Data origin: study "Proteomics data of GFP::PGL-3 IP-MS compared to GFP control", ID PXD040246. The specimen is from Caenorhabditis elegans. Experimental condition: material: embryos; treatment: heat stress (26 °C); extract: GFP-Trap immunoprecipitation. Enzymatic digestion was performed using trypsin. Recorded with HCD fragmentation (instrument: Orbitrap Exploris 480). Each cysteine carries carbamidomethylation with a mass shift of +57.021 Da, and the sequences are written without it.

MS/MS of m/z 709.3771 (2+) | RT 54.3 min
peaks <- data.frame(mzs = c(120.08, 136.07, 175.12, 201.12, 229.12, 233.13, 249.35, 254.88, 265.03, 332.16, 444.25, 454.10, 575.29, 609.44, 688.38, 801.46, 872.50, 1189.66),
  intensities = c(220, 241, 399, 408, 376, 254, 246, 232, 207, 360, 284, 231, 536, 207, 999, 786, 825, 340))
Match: DLGPYAIIMAPTR (0.99)
Modified residues: none
Elemental formula: C64H104N16O18S
Error: -2.7 ppm
Protein match: Probable ATP-dependent RNA helicase DDX23 (ddx-23, Q95QN2)
Taxon: Caenorhabditis elegans
Observed mass: 1416.740 Da
Stretches of unproven order: D1-L2, G3-Y5, A10-T12
Peak labels: 136.07 is imm Y, 175.12 is y1+, 201.12 is a2+, 229.12 is b2+, 332.16 is int. PYA, 444.25 is y4+, 575.29 is y5+, 688.38 is y6+, 801.46 is y7+, 872.50 is y8+